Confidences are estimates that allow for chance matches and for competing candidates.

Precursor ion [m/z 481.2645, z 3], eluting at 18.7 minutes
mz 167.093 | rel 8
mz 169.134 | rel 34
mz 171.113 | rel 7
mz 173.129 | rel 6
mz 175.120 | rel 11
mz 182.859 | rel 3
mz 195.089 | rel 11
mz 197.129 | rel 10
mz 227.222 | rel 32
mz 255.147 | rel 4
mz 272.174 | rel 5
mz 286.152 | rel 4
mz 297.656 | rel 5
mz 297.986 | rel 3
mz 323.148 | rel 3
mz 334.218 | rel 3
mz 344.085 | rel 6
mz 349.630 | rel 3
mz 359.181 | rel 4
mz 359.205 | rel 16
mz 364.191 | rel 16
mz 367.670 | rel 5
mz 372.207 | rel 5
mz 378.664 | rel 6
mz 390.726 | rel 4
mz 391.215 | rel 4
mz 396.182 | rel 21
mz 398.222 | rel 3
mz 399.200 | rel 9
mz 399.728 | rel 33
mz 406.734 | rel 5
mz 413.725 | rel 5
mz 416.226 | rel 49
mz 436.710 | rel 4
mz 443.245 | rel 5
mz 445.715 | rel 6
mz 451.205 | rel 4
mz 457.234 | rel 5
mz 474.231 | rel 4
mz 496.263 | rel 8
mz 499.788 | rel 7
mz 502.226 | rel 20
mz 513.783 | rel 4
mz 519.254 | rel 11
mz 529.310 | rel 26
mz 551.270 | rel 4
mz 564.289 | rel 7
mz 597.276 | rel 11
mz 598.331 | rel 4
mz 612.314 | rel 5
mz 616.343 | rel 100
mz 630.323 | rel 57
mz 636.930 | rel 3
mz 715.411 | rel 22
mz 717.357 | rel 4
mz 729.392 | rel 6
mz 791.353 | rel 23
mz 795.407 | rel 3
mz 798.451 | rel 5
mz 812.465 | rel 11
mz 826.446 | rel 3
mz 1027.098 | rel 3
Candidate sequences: {"ERSEKPVSLGPSR": "99%"}
PTMs: none | Formula: C60H104N20O21 | Protein: Eukaryotic translation initiation factor 4 gamma 3 isoform X1 (eif4g3a, A0A8M3BDQ6) | Organism: Danio rerio
Fragment annotation: PV-CO internal at 169.134, LG internal at 171.113, y1 at 175.120, PV internal at 197.129, b2 at 286.152, y3 at 359.205, b6++ at 364.191, y4-NH3 at 399.200, y8++ at 406.734, b7++ at 413.725, y4 at 416.226, a4 at 474.231, b4 at 502.226, b9++ at 513.783, y5 at 529.310, y6-H2O at 598.331, b5-H2O at 612.314, y6 at 616.343, b5 at 630.323, y7 at 715.411, a7 at 798.451, y8 at 812.465, b7 at 826.446

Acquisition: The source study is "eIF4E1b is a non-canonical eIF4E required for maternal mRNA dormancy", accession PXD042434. Derived from Danio rerio. The sample was digested using trypsin. The spectra were recorded with HCD fragmentation.